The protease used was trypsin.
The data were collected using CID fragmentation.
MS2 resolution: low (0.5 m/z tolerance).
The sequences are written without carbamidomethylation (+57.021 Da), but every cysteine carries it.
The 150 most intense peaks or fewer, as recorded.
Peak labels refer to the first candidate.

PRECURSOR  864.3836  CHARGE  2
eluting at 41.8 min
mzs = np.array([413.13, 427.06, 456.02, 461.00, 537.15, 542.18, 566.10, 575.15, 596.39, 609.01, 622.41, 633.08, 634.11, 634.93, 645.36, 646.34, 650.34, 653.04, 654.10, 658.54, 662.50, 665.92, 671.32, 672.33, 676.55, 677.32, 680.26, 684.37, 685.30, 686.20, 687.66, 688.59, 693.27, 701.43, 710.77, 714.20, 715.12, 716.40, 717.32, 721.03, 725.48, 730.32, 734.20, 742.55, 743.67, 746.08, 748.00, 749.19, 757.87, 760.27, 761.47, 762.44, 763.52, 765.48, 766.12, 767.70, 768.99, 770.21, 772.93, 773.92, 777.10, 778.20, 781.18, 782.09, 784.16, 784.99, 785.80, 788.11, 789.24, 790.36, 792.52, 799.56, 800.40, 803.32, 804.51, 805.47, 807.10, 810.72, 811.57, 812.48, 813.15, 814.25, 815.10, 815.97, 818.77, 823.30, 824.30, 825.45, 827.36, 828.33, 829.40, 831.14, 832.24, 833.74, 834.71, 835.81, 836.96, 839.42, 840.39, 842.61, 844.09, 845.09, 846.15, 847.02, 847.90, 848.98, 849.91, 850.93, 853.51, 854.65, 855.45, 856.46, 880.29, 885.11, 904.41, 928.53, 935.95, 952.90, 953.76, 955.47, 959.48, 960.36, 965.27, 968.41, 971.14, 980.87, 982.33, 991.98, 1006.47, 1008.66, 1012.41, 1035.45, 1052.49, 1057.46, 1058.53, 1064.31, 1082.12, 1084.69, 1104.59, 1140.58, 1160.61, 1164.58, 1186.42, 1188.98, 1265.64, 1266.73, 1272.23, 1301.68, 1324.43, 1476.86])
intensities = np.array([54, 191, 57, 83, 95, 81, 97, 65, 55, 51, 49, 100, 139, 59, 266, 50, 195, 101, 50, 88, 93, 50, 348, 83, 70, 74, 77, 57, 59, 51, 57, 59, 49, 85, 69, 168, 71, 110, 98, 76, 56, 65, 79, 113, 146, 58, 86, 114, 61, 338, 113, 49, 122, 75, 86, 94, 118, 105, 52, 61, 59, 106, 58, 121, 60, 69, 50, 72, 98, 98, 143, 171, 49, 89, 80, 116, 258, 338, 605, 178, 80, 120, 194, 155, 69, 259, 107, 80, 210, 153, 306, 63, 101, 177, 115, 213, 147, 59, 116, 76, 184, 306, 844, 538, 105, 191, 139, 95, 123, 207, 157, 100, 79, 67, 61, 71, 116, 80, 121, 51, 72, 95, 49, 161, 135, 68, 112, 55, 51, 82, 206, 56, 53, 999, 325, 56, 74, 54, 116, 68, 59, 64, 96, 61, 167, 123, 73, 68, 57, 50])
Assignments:
645.36	y_6
760.27	y_7 +D
960.36	y_9 +VT
1057.46	y_10 +P
1186.42	y_11 +E
1301.68	y_12 +D
427.06	b_4
542.18	b_5 +D
671.32	b_6 +E
968.41	b_9 +PVT
646.34	y_6 isotope
672.33	b_6 isotope
1058.53	y_10 isotope
Possible peptides:
  (-17.03)-QESVDEPVTDPQSGEK | 90%
Matched intensity: 17%
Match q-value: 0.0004
Order taken from the database: Q1-V4, V8-T9, P11-K16